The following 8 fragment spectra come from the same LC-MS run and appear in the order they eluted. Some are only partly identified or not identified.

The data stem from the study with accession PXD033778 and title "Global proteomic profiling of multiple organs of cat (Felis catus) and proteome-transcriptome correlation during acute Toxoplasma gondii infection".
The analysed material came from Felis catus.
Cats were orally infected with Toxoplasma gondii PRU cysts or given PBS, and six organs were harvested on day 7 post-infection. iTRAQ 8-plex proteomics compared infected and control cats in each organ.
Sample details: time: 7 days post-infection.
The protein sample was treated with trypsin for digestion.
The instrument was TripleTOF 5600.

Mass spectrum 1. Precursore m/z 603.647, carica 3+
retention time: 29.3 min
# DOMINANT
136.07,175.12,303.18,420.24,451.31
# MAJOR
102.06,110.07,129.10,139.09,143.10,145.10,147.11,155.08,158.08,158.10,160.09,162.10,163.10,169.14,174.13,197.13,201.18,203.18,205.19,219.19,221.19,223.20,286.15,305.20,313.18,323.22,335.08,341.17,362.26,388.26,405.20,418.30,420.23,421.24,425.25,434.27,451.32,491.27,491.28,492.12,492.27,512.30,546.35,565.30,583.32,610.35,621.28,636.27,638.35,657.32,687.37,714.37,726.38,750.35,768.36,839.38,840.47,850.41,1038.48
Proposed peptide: none found

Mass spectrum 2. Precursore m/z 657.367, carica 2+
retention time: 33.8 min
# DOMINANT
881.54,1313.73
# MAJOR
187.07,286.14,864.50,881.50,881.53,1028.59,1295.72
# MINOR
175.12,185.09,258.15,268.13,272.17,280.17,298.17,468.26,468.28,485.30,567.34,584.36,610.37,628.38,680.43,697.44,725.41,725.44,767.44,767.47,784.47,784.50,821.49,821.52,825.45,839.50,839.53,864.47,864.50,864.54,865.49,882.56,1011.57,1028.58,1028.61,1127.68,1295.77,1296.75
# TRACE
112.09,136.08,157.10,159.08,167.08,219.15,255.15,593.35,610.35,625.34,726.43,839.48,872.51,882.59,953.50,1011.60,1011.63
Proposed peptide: no peptide assigned

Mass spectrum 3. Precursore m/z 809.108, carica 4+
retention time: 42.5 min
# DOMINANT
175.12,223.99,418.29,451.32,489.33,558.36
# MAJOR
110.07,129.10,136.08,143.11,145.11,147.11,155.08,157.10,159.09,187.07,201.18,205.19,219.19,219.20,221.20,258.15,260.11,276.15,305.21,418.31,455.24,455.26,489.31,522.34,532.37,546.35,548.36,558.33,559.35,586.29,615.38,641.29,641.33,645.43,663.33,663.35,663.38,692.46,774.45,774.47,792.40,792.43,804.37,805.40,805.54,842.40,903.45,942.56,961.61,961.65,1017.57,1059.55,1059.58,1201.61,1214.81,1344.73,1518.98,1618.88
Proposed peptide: unknown

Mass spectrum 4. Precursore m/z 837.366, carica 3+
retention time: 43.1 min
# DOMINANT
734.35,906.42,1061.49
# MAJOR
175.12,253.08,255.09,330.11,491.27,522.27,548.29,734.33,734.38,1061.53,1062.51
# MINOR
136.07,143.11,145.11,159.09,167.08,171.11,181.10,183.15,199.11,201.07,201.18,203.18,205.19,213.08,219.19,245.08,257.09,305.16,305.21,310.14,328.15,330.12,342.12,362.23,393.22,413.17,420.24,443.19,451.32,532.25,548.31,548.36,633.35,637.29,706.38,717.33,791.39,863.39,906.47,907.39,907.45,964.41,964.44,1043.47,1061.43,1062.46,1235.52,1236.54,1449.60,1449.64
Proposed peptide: unidentified

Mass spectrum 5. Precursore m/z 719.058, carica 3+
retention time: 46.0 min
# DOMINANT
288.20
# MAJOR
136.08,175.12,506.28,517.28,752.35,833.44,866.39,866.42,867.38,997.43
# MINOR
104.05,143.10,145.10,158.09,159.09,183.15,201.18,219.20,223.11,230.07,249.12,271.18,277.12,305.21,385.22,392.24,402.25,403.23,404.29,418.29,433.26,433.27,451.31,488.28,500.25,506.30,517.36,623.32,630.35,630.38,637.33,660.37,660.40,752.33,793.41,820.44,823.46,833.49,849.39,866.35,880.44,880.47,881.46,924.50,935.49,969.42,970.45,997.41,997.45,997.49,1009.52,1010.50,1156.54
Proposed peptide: (itraq8)-QLNYTIGEVPISFVDR, 65%
Fragment assignments:
- immonium Y, 136.08
- y1-NH3, 158.09
- y1, 175.12
- tag ion, 305.21
- b1, 433.27
- y5, 623.32
- b3, 660.40
- b4, 823.46
- y7, 833.44
- b5, 924.50

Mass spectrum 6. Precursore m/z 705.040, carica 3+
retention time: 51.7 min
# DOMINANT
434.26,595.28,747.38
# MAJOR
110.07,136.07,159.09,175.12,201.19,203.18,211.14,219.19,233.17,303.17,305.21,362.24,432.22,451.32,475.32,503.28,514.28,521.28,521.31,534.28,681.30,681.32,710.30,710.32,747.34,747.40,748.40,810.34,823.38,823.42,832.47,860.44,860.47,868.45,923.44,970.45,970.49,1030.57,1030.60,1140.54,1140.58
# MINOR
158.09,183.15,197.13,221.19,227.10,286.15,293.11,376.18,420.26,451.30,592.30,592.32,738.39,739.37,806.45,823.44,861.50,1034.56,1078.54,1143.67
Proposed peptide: no reliable match

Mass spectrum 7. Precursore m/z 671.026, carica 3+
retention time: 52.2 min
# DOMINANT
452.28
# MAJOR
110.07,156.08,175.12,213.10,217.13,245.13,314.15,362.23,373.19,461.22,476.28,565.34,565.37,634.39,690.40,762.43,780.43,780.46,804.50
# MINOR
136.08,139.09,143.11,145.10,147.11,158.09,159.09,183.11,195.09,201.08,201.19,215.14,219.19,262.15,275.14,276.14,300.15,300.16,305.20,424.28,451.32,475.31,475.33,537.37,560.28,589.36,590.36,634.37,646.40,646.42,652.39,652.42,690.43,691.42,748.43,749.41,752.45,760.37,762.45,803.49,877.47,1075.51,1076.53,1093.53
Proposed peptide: none found

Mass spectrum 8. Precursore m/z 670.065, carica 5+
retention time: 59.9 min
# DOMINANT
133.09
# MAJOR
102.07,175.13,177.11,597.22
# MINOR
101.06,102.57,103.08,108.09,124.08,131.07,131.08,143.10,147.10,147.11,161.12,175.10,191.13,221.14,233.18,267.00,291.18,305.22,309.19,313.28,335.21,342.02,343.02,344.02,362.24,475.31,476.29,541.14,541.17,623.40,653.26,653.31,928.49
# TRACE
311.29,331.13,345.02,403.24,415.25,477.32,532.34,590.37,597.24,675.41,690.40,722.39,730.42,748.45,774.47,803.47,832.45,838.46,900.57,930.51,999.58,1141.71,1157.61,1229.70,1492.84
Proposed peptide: no peptide assigned